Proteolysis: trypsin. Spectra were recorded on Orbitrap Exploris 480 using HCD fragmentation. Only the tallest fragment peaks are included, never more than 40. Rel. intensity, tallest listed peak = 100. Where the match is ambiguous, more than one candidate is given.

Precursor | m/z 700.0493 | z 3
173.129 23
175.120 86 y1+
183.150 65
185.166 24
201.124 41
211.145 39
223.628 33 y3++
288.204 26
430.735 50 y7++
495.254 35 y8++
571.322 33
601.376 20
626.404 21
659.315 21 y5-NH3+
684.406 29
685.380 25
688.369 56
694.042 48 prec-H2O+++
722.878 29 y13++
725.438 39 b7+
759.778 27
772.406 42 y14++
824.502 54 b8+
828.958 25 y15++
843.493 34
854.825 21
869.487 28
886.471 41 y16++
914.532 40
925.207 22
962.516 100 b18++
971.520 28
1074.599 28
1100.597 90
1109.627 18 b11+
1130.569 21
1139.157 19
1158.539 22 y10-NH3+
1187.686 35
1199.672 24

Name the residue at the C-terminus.
That is arginine (R).

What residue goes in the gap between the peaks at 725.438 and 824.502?
Peak-to-peak difference 99.064; matches valine (V), residue mass 99.068.

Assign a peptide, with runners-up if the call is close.
GLRDLVAVVGEEALTERDR
Assignment confidence: 0.99
Looks chimeric with: GNDQVRFELAVNALAPDLR [z=3] - y2+ (288.20); y5+ (571.32); y6+ (684.41); y8+ (869.49); b10+ (1130.57)